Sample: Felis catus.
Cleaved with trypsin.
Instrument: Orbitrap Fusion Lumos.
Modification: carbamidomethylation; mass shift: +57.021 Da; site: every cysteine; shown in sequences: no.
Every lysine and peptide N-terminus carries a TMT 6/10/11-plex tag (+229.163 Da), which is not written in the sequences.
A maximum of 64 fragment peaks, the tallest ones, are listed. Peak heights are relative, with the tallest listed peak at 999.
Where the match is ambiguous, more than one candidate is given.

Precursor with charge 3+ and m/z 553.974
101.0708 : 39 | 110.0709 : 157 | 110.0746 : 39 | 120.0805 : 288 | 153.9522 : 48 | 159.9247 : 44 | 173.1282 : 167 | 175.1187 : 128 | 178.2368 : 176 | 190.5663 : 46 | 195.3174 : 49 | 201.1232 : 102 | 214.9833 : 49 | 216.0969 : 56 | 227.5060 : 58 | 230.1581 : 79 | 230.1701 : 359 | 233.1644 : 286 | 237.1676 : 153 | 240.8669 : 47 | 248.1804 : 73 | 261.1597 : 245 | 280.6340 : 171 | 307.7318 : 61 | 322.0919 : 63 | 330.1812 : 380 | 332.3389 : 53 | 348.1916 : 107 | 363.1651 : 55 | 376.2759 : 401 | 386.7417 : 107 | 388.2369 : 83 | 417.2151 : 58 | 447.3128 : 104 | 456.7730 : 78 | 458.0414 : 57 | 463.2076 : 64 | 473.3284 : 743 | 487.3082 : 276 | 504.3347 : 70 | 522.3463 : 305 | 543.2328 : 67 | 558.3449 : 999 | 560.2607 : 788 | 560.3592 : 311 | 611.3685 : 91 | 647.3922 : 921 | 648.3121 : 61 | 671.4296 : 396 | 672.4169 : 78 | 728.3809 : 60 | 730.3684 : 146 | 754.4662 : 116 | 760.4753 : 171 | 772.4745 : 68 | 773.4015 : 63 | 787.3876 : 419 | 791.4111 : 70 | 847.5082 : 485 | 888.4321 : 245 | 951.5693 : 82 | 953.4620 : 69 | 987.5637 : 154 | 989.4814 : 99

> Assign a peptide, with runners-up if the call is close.
- GTVAITTGGLPCQR, 99%

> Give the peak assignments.
imm(Q) 101.07 | y1 175.12 | int TGG 216.10 | whole tag 230.17 | y4^2+ 280.63 | b2 388.24 | y3 463.21 | b3 487.31 | y4-17 543.23 | b4 558.34 | y4 560.26 | b5 671.43 | y6 730.37 | b6-18 754.47 | b6 772.47 | y7 787.39 | y8 888.43 | b9 987.56 | y9 989.48